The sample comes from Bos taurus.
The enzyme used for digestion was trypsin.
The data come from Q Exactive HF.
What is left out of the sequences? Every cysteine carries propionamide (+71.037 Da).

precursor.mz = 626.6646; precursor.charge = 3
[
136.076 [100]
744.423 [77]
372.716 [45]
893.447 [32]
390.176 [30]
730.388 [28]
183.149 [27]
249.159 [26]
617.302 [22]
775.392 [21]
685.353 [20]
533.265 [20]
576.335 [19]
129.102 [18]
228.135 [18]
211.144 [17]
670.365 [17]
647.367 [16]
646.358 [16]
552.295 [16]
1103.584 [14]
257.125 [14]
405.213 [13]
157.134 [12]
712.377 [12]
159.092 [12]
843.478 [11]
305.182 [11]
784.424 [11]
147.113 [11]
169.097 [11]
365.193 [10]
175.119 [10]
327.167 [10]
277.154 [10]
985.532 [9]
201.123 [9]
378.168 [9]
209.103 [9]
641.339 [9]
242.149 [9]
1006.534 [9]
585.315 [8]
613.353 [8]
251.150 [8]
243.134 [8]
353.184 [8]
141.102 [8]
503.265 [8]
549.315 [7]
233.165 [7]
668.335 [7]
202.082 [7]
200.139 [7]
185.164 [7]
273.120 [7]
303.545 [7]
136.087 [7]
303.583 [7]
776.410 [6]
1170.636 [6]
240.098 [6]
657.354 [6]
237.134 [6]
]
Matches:
1. LYQQLEPLYLNLHAY [99%]
PTMs: none
Chemical formula: C90H132N20O24
Precursor error: -0.2 ppm
Protein match: Angiotensin-converting enzyme (ACE, P12820)
Location: 243-257
Organism: Bos taurus
Precursor neutral mass: 1876.972 Da
Specificity: one end was not made by the enzyme
Peak identities:
[
136.076 [100] = Imm-Y
744.423 [77] = none
372.716 [45] = none
893.447 [32] = y7
390.176 [30] = y3
730.388 [28] = y6
183.149 [27] = none
249.159 [26] = a2
617.302 [22] = y5
775.392 [21] = b6
685.353 [20] = none
533.265 [20] = b4
576.335 [19] = none
129.102 [18] = none
228.135 [18] = none
211.144 [17] = none
670.365 [17] = none
647.367 [16] = none
646.358 [16] = b5
552.295 [16] = y9^2
1103.584 [14] = y9
257.125 [14] = none
405.213 [13] = b3
157.134 [12] = none
712.377 [12] = none
159.092 [12] = none
843.478 [11] = none
305.182 [11] = none
784.424 [11] = none
147.113 [11] = none
169.097 [11] = none
365.193 [10] = internal NLH
175.119 [10] = none
327.167 [10] = none
277.154 [10] = b2
985.532 [9] = b8
201.123 [9] = none
378.168 [9] = none
209.103 [9] = none
641.339 [9] = none
242.149 [9] = none
1006.534 [9] = y8
585.315 [8] = none
613.353 [8] = none
251.150 [8] = none
243.134 [8] = none
353.184 [8] = none
141.102 [8] = none
503.265 [8] = y4
549.315 [7] = none
233.165 [7] = none
668.335 [7] = none
202.082 [7] = none
200.139 [7] = none
185.164 [7] = none
273.120 [7] = none
303.545 [7] = none
136.087 [7] = none
303.583 [7] = none
776.410 [6] = none
1170.636 [6] = none
240.098 [6] = none
657.354 [6] = none
237.134 [6] = none
]